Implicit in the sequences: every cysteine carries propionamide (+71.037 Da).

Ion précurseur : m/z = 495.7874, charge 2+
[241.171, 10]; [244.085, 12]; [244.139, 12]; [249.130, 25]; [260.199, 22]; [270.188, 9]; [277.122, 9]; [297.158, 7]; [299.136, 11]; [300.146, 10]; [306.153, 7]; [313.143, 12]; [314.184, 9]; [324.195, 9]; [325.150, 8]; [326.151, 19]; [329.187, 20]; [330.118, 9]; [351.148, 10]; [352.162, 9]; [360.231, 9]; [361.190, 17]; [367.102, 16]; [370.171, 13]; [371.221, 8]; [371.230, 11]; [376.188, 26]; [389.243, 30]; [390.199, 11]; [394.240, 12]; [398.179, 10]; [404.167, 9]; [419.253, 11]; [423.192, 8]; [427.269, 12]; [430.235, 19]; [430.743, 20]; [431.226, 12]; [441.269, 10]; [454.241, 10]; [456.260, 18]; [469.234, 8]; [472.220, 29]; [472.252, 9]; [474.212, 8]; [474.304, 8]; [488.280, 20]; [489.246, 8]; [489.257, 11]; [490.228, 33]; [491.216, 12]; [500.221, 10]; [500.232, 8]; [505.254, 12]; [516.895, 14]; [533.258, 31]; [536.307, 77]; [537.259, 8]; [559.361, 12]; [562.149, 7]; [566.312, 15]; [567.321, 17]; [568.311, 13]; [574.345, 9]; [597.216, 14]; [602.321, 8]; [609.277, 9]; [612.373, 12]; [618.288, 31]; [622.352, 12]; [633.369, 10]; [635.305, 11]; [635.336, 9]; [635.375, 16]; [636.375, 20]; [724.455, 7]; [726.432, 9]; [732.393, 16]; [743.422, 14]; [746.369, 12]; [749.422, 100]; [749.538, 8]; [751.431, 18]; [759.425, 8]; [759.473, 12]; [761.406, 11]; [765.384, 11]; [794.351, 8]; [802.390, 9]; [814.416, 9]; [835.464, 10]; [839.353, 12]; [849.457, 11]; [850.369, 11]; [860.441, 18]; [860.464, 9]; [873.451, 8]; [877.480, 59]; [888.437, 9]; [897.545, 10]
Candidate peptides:
- IQNVFEIK (confidence 99%)
Formula: C46H75N11O13; Monoisotopic mass: 989.5546 Da; Precursor mass error: +5.7 ppm; Bond coverage: 6 of 7; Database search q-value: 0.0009; Protein match: Exocyst complex component 5 (EXOC5, O00471); Measured neutral mass: 989.560 Da; Order taken from the database: I7-K8
Ions assigned:
* 260.199 = y2
* 389.243 = y3
* 536.307 = y4
* 635.375 = y5
* 749.422 = y6
* 877.480 = y7
* 602.321 = b5
* 371.230 = y3-H2O
* 732.393 = y6-NH3
* 860.441 = y7-NH3
* 430.235 = y7-H2O++
* 361.190 = NVF internal
* 376.188 = VFE internal
* 489.246 = QNVF internal
* 490.228 = NVFE internal

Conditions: Sample organism: Homo sapiens. Conditions of this sample: material: cerebral cortex; clinical group: chronic traumatic encephalopathy; extract: sarkosyl-insoluble fraction. Peptides were generated by digestion with trypsin. Spectrometer: timsTOF Pro.